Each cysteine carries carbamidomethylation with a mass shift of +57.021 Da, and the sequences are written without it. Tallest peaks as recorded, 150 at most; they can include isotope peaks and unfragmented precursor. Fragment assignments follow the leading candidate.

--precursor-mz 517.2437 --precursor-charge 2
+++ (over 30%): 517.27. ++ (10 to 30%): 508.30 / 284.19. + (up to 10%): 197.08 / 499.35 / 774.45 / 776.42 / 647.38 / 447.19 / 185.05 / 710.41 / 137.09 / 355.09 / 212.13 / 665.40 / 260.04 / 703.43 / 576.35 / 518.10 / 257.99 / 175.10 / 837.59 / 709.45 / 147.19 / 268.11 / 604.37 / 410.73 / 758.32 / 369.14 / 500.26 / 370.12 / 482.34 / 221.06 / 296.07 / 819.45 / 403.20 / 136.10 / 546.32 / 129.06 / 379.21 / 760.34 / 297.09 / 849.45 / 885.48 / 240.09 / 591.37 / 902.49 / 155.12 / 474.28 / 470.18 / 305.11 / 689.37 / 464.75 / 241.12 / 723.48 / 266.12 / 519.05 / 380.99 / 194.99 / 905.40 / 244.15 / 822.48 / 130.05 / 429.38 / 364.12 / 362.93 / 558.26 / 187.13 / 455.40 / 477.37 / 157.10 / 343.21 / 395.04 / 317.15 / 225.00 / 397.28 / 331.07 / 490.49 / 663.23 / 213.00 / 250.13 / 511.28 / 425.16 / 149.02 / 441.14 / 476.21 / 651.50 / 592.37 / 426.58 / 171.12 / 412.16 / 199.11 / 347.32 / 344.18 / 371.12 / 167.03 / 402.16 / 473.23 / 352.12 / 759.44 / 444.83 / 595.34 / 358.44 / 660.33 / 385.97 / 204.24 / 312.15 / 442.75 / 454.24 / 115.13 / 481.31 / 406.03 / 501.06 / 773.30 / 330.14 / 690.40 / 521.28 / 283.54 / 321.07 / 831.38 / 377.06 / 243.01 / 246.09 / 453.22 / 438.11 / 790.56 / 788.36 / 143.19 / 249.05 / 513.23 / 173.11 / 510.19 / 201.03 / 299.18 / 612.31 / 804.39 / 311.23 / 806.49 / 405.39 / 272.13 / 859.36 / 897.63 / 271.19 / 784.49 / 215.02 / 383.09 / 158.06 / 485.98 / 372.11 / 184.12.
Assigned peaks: 185.05 = y_1 +R[Label:13C(6)15N(4)] | 284.19 = y_2 +V | 447.19 = y_3 +Y | 576.35 = y_4 +E | 647.38 = y_5 +A | 776.42 = y_6 +E | 905.40 = y_7 +E | 257.99 = b_2 +QE | 849.45 = b_7 | 758.32 = y_6-H2O | 240.09 = b_2-H2O | 369.14 = b_3-H2O | 831.38 = b_7-H2O | 508.30 = precursor-H2O++ | 136.10 = imm Y | 759.44 = y_6-H2O iso1
Likeliest peptide: QEEAEYVR[Label:13C(6)15N(4)]
Certainty: very high
Alternatives: none in contention
Modifications: a heavy SILAC label on R8
Chemical formula: C37[13C]6H66N8[15N]4O17
Theoretical neutral mass: 1032.4752 Da
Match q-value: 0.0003
Protein match: Adapter molecule crk (CRK, P46108)
Protein positions: 131-138
Precursor neutral mass: 1032.473 Da
Order not shown by the fragments: none

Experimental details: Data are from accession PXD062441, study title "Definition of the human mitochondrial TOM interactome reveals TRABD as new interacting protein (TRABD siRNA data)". Taxon: Homo sapiens. The sample: strain: HEK293 Flp-In T-REx; material: whole cell lysate; medium: SILAC DMEM high glucose with 10% dialyzed FBS; time: 72 h after siRNA transfection; silac mix: TRABD siRNA versus non-targeting siRNA. The proteins were cleaved with trypsin. Which instrument and fragmentation? Orbitrap Ascend and HCD. Fragments were measured at unit resolution, so match them within 0.5 m/z.